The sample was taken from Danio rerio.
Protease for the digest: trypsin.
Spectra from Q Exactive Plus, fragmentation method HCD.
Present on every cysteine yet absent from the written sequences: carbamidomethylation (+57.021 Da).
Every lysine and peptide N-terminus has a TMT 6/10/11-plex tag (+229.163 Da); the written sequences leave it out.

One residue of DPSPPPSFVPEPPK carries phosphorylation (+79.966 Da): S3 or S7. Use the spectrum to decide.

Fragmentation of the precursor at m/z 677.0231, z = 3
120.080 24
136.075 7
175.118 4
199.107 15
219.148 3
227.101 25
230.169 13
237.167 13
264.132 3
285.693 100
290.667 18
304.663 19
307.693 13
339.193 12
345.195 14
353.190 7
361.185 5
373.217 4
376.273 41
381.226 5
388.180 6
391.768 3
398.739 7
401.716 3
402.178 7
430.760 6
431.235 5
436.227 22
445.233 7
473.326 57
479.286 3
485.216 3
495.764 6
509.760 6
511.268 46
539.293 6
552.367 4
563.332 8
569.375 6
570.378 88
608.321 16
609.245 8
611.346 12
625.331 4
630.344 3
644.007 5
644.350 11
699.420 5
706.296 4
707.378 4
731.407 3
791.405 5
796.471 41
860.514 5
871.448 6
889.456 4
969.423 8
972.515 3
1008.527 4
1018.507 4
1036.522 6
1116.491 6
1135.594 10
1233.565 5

b3 at 609.245 and b4 at 706.296 will fit S3 but will not fit S7. Result: site S3, DPS[Phospho]PPPSFVPEPPK.

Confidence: secure, 99%
Matched peaks:
y3++: 285.69
y3: 570.38
y2: 473.33
b3-H3PO4: 511.27
y5: 796.47
y1: 376.27
internal PE: 227.10
F immonium: 120.08
b4-H3PO4: 608.32
internal PE-CO: 199.11
b1: 345.20
intact tag: 230.17
y2++: 237.17
parent-H3PO4+++: 644.35
b9-H3PO4: 1135.59
b7-H2O: 969.42
b3: 609.25
y5++: 398.74
b8-H2O: 1116.49
b8-H3PO4: 1036.52
b9: 1233.57
y4: 699.42
y3-H2O: 552.37
b4: 706.30
internal PPPSFV: 625.33
b7-H3PO4: 889.46